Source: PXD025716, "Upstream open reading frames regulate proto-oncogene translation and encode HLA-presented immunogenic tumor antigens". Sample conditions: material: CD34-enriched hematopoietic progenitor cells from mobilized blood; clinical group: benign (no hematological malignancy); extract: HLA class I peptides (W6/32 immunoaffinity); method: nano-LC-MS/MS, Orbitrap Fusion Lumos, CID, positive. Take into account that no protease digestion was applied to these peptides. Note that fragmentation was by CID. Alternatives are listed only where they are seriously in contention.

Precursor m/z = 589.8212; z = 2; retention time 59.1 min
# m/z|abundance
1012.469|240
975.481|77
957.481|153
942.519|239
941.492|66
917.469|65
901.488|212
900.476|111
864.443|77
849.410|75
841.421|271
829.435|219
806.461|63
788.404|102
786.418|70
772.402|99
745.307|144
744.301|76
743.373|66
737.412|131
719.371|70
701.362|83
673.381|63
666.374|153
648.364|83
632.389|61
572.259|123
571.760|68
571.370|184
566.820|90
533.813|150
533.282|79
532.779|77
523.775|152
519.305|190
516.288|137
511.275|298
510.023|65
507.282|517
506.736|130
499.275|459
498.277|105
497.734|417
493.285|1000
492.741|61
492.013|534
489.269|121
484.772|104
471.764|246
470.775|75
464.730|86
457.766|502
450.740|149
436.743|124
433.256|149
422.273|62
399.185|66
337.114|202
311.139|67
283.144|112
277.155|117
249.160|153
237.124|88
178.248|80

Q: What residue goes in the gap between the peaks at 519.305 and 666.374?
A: That is a gap of 147.069, so it matches phenylalanine (F) (residue mass 147.068).

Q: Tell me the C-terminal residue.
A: Phenylalanine, symbol F.

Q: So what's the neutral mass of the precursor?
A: The calculation (m/z − 1.00728) × 2 returns 1177.628 Da.

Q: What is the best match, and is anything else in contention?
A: ARYKFYLAF
Posterior probability: 99%

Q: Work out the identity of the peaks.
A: 237.124: y2; 519.305: b4; 666.374: b5; 829.435: b6; 942.519: b7; 471.764: b7(2+); 507.282: b8(2+); 648.364: b5-H2O; 498.277: b8-H2O(2+)

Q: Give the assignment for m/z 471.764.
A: Identity of m/z 471.764: b7(2+) - the first 7 residues (ARYKFYL), charge 2+.

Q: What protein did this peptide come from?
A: Alpha-(1,3)-fucosyltransferase 4 (FUT4, P22083), residues 405 to 413.